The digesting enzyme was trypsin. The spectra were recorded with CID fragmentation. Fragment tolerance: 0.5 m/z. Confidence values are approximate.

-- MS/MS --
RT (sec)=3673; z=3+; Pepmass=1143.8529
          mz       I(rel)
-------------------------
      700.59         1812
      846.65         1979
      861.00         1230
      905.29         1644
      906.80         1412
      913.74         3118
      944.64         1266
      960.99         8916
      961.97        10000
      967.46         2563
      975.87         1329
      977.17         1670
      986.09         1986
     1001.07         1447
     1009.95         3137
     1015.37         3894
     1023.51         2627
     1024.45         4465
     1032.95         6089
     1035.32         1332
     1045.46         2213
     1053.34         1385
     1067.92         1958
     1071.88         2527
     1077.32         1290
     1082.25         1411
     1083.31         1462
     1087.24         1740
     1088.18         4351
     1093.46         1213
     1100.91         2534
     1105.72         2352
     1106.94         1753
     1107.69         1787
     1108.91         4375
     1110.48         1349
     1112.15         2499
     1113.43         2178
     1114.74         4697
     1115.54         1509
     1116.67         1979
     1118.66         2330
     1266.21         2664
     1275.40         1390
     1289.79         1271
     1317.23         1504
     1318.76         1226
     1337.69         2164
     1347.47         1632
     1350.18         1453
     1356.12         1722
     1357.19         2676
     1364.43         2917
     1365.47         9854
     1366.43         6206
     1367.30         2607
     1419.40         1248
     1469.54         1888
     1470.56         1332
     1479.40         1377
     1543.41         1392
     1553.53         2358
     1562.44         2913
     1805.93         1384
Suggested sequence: ESEKENYLSEHC(+57.02)PPLHIPGSMSEVQ(+0.98)ELC(+57.02)K at M+1
Assignment confidence: 60%
Other candidates: ESEKEN(+0.98)YLSEHC(+57.02)PPLHIPGSMSEVQELC(+57.02)K at M+1 (5%); ESEKEN(+0.98)YLSEHC(+57.02)PPLHIPGSMSEVQ(+0.98)ELC(+57.02)K (5%)
Measured neutral mass: 3428.537 Da (M+1 peak)
Fragment assignments, assuming the first:
1365.47: y12
913.74: y16++
961.97: y17++
1110.48: y19++
1275.40: y22++
986.09: y25+++
975.87: b16++
1032.95: b17++
960.99: b25+++
1023.51: b17-H2O++
1366.43: y12 isotope